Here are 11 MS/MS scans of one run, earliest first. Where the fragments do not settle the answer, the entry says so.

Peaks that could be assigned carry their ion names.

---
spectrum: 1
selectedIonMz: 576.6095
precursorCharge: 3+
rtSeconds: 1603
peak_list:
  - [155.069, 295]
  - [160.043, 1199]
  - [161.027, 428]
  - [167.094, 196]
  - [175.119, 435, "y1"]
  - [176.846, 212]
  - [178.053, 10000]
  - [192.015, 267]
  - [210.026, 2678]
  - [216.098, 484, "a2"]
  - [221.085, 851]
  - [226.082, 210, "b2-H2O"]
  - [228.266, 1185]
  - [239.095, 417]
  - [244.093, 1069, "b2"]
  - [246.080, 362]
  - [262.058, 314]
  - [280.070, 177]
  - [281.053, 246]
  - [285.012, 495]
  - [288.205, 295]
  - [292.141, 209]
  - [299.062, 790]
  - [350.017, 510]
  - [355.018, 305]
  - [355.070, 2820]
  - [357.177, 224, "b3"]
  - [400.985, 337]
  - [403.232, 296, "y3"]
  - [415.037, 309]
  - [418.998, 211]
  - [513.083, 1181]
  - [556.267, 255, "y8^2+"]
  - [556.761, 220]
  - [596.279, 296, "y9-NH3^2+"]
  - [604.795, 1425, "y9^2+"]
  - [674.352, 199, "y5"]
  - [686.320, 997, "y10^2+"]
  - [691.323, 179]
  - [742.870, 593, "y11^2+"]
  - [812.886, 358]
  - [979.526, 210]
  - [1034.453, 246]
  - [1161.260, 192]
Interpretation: NEIYPH(+57.02)QDRDVER
Confidence in the match: about even
Other contenders: NEIYPHQD(+57.02)RDVER, less likely
Localization is not certain.
Measured neutral mass: 1726.807 Da

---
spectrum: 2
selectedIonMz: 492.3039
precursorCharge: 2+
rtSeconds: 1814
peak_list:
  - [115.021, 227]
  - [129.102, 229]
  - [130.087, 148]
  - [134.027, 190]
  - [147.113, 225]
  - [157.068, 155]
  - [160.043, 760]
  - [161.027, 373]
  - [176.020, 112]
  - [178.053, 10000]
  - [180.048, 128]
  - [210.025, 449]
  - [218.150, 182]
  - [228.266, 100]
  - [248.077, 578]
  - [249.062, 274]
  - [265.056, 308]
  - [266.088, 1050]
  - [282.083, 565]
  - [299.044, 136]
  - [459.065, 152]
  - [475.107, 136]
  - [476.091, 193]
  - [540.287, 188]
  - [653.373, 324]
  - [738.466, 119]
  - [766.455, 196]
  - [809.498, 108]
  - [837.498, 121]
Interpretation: none found
Measured neutral mass: 982.593 Da

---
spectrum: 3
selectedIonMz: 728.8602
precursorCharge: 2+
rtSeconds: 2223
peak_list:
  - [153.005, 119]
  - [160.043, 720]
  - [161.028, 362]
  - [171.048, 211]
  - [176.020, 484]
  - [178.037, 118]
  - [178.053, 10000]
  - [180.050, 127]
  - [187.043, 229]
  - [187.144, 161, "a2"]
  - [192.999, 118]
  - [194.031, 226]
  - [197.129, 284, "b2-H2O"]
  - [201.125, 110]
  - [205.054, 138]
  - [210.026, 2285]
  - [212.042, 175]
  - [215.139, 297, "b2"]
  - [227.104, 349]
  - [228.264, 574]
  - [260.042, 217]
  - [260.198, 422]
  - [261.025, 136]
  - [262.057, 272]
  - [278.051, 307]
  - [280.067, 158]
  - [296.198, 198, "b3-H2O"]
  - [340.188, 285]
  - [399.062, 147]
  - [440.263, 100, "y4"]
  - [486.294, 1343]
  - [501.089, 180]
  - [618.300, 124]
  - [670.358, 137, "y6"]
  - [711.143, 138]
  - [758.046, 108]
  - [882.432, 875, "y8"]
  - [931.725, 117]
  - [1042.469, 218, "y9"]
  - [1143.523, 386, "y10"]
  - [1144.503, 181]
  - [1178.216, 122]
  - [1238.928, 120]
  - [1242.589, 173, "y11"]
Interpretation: ITVTC(+57.02)PDTEGHVK
Confidence in the match: highly likely
Molecular formula: C61H101N17O22S | Monoisotopic mass: 1455.7028 Da | Cleavages seen: 6 of 12 | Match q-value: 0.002 | Measured neutral mass: 1455.706 Da | Termini: one end was not made by the enzyme | Order not fixed by the main ion series: I1-T2, P6-D7, T8-E9, G10-K13

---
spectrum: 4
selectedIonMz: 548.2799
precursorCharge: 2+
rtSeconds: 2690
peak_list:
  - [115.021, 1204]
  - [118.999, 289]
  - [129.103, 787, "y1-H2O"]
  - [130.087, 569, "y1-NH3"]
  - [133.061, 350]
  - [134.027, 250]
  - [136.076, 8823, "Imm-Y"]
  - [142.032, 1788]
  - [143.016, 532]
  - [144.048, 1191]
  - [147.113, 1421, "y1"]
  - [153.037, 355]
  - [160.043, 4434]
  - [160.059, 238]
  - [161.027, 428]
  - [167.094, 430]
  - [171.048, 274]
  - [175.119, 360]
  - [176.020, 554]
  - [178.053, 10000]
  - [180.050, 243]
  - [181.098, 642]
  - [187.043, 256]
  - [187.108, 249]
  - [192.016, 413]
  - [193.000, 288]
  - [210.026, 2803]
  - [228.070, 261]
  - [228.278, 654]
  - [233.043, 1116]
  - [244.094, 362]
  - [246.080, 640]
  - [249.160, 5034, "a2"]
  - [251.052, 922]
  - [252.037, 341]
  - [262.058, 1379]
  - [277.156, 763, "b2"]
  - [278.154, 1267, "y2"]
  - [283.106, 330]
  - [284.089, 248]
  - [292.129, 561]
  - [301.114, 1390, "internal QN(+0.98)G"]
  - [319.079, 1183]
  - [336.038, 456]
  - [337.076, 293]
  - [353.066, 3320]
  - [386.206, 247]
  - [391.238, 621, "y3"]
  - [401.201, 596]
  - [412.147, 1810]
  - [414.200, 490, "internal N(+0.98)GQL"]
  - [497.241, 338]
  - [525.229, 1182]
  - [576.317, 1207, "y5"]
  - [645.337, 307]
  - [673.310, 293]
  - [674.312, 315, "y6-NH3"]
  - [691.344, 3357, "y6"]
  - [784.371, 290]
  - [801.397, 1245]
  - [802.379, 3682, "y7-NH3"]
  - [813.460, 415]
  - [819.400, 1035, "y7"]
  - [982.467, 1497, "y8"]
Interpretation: IYQN(+0.98)GQLMK
Confidence in the match: almost certain
Molecular formula: C48H78N12O15S | Monoisotopic mass: 1094.5430 Da | Cleavages seen: 7 of 8 | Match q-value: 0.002 | Measured neutral mass: 1094.545 Da | Order not fixed by the main ion series: G5-Q6

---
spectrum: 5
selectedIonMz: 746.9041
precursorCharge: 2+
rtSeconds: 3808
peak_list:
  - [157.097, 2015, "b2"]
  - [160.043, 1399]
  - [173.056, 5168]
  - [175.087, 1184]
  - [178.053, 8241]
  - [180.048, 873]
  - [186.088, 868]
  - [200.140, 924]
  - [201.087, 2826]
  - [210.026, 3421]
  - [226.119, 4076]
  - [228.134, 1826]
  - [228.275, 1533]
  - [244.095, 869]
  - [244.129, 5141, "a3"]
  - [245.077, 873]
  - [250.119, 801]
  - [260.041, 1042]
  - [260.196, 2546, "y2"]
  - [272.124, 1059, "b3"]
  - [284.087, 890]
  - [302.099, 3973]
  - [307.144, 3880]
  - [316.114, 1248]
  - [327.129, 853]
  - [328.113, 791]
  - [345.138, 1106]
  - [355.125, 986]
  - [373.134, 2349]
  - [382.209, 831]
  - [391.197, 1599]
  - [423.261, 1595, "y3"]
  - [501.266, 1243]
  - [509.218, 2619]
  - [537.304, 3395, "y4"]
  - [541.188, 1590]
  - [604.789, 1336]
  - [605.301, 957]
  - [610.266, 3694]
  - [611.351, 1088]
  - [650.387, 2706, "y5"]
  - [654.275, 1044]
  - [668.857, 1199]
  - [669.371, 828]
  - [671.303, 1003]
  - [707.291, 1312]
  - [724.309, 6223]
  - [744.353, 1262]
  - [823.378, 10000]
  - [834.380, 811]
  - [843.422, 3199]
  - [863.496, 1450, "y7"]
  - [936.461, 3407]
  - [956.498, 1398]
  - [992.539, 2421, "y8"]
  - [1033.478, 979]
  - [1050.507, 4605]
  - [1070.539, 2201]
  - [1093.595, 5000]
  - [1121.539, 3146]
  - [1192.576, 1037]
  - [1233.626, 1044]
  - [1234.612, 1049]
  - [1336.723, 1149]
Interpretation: GVDRAENVINYIK as its M+2 isotope
Confidence in the match: almost certain
Molecular formula: C65H107N19O21 | Monoisotopic mass: 1489.7889 Da | Cleavages seen: 8 of 12 | Measured neutral mass: 1491.794 Da (M+2 peak) | Order not fixed by the main ion series: G1-V2, R4-A5, N7-V8, I12-K13

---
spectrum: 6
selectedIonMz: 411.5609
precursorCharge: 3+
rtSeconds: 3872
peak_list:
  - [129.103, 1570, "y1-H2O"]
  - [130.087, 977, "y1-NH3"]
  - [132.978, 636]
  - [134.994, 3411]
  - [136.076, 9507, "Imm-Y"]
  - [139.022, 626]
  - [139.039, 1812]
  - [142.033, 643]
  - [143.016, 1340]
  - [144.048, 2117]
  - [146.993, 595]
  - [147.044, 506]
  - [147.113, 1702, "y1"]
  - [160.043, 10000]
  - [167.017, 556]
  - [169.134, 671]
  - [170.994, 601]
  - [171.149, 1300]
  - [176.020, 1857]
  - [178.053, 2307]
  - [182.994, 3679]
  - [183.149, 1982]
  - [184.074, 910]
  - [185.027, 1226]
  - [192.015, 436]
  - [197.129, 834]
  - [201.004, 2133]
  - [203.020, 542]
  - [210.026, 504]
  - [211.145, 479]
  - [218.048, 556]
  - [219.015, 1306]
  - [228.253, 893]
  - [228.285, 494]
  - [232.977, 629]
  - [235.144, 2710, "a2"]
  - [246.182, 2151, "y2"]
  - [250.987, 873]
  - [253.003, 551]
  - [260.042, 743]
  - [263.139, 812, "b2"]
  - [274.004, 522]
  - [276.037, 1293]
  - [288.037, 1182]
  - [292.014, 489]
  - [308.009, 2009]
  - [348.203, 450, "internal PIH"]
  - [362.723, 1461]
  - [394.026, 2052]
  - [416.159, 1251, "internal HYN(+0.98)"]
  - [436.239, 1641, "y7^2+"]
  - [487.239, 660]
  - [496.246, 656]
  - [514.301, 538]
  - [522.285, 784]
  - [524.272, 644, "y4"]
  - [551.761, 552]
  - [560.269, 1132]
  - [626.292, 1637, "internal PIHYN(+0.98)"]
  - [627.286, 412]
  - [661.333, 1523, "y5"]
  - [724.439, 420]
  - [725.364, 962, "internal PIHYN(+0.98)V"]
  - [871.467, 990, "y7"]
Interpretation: YVVPIHYN(+0.98)VK
Confidence in the match: highly likely
Molecular formula: C60H89N13O15 | Monoisotopic mass: 1231.6601 Da | Cleavages seen: 6 of 9 | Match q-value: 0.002 | Measured neutral mass: 1231.661 Da | Order not fixed by the main ion series: Y1-V2, P4-I5, Y7-N8

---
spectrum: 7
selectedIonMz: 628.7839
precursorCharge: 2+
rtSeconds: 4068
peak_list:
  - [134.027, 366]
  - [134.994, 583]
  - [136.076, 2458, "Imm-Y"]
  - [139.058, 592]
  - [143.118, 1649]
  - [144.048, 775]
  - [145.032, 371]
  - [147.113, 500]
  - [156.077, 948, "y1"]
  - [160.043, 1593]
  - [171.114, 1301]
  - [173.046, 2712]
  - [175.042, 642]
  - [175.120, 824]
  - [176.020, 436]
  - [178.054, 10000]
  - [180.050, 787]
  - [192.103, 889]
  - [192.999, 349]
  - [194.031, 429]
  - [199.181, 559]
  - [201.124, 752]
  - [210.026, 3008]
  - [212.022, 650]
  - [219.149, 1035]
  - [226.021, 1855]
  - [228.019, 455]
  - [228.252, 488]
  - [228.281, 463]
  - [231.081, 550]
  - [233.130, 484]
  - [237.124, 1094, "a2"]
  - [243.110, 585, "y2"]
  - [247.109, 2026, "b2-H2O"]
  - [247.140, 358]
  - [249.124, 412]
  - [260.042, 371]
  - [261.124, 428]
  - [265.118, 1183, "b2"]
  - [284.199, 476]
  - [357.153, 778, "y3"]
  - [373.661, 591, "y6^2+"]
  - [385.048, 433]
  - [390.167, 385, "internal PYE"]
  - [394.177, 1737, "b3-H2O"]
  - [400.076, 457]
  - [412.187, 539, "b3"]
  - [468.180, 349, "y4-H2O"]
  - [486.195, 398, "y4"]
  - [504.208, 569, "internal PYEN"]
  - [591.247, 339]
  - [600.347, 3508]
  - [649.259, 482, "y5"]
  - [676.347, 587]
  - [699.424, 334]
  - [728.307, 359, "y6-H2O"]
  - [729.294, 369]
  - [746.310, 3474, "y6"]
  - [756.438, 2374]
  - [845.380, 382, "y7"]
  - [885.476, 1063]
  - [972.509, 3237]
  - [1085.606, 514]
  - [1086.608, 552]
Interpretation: YTFVPYENSH
Confidence in the match: almost certain
Molecular formula: C59H77N13O18 | Monoisotopic mass: 1255.5510 Da | Cleavages seen: 8 of 9 | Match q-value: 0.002 | Measured neutral mass: 1255.553 Da | Termini: one end was not made by the enzyme | Order not fixed by the main ion series: Y1-T2

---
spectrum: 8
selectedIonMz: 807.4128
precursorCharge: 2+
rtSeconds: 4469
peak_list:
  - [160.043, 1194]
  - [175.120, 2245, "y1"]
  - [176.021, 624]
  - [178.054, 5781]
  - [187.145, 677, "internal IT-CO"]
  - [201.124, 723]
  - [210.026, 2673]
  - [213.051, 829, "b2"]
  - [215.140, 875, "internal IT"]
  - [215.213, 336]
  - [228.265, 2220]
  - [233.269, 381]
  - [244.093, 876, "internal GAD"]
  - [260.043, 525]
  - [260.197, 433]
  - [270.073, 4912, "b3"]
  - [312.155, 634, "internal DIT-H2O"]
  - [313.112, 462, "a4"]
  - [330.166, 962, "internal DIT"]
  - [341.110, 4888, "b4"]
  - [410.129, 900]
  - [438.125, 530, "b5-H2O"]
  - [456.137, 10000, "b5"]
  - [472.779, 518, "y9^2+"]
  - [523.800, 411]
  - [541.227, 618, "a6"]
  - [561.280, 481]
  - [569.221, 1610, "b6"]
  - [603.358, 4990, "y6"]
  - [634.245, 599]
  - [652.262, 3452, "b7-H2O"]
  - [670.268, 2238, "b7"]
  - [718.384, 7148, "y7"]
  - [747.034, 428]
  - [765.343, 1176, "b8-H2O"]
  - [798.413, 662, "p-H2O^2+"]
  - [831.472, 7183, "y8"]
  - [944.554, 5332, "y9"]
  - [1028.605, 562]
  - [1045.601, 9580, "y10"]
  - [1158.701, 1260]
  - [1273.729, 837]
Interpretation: DN(-17.03)GADITLIDGGSVKR
Confidence in the match: more likely than not
Measured neutral mass: 1612.811 Da

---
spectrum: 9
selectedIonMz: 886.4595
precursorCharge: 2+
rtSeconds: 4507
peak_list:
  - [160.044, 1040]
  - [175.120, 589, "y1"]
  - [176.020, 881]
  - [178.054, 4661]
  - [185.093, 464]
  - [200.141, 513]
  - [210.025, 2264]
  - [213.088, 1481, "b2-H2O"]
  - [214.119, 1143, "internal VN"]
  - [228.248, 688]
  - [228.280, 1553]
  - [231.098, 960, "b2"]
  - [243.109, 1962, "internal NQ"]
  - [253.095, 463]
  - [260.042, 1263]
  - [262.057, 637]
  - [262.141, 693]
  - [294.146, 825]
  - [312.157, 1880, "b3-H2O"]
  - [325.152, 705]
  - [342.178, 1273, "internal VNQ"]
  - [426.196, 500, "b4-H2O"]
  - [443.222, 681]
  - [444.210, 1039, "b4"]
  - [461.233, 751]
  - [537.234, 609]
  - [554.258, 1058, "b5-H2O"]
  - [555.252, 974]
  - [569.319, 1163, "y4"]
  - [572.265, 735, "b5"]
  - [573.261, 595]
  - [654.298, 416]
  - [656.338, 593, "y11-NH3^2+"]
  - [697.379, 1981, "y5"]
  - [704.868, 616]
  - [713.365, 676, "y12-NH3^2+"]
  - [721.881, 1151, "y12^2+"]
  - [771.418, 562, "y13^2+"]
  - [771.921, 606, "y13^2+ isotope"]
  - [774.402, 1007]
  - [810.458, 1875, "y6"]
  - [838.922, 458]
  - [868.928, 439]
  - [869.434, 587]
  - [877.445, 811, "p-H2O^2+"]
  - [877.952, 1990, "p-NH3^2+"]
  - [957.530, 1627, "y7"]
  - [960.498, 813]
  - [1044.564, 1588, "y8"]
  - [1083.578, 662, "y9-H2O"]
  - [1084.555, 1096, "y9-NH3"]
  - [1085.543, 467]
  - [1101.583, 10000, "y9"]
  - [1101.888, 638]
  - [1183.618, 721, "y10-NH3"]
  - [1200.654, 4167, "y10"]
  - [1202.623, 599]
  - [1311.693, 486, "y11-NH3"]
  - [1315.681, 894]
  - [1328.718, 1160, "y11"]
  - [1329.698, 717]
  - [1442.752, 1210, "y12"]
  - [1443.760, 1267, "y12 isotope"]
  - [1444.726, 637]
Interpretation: ETVNQVGSFIQSH(+57.02)LR
Confidence in the match: more likely than not
Measured neutral mass: 1770.904 Da

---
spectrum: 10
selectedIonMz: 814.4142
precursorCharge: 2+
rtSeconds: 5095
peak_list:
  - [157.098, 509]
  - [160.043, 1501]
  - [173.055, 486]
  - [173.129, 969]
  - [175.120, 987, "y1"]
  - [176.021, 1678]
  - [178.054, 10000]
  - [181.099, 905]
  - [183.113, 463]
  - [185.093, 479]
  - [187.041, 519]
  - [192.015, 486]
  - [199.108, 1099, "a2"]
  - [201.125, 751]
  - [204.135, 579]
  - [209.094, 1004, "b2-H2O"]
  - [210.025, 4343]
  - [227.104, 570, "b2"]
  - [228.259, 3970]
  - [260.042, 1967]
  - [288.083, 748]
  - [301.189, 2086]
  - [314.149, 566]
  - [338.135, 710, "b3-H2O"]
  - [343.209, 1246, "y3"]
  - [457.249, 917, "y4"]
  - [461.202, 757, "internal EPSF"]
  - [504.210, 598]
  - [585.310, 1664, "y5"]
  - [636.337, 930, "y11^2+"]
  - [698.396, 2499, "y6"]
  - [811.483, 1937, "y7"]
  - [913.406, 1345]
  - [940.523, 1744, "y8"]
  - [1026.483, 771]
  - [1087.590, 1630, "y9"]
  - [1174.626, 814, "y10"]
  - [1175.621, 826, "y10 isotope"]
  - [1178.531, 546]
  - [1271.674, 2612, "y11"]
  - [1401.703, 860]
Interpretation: EPEPSFEILQNPAR as its M+1 isotope
Confidence in the match: almost certain
Molecular formula: C72H111N19O24 | Monoisotopic mass: 1625.8049 Da | Cleavages seen: 11 of 13 | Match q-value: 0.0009 | Measured neutral mass: 1626.814 Da (M+1 peak) | Order not fixed by the main ion series: E1-P2, P12-A13

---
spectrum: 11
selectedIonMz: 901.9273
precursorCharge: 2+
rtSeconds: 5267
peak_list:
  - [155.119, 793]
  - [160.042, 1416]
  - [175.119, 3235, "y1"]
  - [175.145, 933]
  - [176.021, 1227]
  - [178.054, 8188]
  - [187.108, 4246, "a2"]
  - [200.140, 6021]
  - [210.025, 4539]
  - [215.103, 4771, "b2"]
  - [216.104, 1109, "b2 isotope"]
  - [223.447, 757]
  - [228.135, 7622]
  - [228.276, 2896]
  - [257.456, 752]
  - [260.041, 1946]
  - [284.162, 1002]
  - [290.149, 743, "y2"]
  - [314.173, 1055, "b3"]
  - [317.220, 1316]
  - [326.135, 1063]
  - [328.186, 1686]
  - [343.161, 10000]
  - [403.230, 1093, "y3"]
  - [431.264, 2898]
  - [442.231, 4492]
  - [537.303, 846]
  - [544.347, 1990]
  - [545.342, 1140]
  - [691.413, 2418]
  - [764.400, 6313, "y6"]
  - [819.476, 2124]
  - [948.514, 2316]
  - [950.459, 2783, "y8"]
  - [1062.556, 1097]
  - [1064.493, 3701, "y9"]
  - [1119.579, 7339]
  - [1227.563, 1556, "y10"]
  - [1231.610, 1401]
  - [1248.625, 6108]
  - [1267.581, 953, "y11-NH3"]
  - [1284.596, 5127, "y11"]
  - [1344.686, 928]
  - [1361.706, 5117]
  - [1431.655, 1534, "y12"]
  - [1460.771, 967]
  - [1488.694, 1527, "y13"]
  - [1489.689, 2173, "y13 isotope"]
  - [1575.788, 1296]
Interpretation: DVVGFGYNGEPTYLDR as its M+1 isotope
Confidence in the match: almost certain
Molecular formula: C81H116N20O27 | Monoisotopic mass: 1800.8319 Da | Cleavages seen: 11 of 15 | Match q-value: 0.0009 | Measured neutral mass: 1801.840 Da (M+1 peak) | Order not fixed by the main ion series: D1-V2, G9-E10, P11-Y13

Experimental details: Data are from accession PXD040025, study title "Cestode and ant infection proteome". The sample under study is from Temnothorax nylanderi. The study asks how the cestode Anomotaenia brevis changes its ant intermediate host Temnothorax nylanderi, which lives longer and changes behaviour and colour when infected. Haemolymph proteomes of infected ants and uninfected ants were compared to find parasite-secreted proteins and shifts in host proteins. Cleavage enzyme: trypsin. The spectra come from Q Exactive HF, and fragmentation was by HCD.